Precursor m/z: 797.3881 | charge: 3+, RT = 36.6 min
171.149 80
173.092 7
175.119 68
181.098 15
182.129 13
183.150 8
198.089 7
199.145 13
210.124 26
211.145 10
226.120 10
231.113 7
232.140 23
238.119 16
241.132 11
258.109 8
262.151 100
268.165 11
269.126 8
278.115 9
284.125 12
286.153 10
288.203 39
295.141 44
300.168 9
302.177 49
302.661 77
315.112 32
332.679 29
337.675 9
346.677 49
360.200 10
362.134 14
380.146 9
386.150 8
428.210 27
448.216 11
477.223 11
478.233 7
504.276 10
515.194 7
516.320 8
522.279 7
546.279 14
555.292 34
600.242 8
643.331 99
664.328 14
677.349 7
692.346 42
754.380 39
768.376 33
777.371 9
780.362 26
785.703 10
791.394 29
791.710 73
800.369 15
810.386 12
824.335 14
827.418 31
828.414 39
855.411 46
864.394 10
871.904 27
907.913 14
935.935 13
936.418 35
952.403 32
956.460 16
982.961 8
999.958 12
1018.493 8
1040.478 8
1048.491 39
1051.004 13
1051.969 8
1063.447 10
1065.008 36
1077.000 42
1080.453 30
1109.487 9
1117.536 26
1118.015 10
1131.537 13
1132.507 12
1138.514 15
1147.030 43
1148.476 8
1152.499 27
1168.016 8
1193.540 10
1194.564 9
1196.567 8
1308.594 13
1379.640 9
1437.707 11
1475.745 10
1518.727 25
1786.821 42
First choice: REAPTHYPLGVSEFSDRGESR
Conf.: 0.99
Molecular formula: C102H156N32O35 | Calculated monoisotopic mass: 2389.1411 Da | Error: +0.6 ppm | Order not fixed by the main ion series: A3-T5, P8-E13, F14-D16, G18-E19
Ions assigned:
y2: 262.15
y5++: 302.66
p-NH3+++: 791.71
y1: 175.12
b6++: 346.68
b7: 855.41
b16: 1786.82
b6: 692.35
b19++: 1065.01
y8-NH3: 936.42
b5: 555.29
y14++: 768.38
b15-H2O++: 827.42
p-H2O+++: 791.39
y10-NH3: 1152.50
b7++: 428.21
y20++: 1117.54
y14-NH3: 1518.73
y12-NH3: 1308.59
b13: 1437.71
y4: 448.22
internal PLG: 268.17
y8++: 477.22
b2: 286.15
b6-H2O++: 337.68
b2-NH3: 269.13

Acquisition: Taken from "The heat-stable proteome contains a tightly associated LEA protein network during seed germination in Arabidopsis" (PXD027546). Sample origin: Arabidopsis thaliana. Conditions of this sample: strain: Col-0; genotype: wild type; extract: heat-stable protein fraction. Peptides were produced with trypsin as the protease. Fragmentation: HCD; instrument: Q Exactive HF.